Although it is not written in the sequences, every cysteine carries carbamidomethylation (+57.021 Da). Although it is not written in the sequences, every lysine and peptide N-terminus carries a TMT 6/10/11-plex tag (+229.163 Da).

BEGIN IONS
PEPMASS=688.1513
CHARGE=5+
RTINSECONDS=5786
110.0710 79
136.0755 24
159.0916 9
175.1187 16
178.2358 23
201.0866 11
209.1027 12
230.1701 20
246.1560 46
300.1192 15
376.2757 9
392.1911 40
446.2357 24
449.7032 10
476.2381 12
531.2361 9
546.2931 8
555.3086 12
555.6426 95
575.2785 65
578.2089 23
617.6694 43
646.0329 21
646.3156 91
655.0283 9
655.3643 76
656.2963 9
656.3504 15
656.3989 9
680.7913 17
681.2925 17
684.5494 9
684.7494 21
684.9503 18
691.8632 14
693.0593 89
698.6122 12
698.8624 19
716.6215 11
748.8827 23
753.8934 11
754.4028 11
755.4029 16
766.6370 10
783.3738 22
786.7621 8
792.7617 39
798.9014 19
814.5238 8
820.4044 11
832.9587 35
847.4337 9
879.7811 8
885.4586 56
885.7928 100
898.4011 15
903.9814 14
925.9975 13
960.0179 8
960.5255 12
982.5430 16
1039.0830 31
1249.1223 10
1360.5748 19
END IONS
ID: MDKEETKDWILPSDYDHAEAEAR, probability 0.99
Formula: C142[13C]12H237N34[15N]3O49S
Theoretical neutral mass: 3435.7225 Da
Precursor error: -0.7 ppm
Cleavages seen: 14 of 22
From protein: Calumenin (CALU, A0ABI7WYV0)
Protein positions: 249-271
What each peak is: immonium H = 110.0710; immonium Y = 136.0755; immonium W = 159.0916; y1 = 175.1187; internal-AE = 201.0866; internal-HA = 209.1027; cleaved tag = 230.1701; y2 = 246.1560; internal-PSD = 300.1192; y7++ = 392.1911; y4 = 446.2357; y8++ = 449.7032; b2 = 476.2381; y9++ = 531.2361; b5++ = 546.2931; b8+++ = 555.6426; y5 = 575.2785; internal-PSDYD = 578.2089; b9+++ = 617.6694; y6 = 646.3156; b10+++ = 655.3643; y12++ = 680.7913; y12++ isotope = 681.2925; prec-H2O^5 = 684.5494; prec-NH3^5 = 684.7494; prec-NH3^5 isotope = 684.9503; b11+++ = 693.0593; y7 = 783.3738; b14+++ = 792.7617; b8++ = 832.9587; b16+++ = 885.4586; b16+++ isotope = 885.7928; y8 = 898.4011; b9++ = 925.9975; b10++ = 982.5430; b11++ = 1039.0830; y12 = 1360.5748

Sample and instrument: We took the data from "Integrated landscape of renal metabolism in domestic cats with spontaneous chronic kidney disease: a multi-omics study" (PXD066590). The sample is from Felis catus. Protease: trypsin. Mass spectrometer used: Orbitrap Fusion Lumos.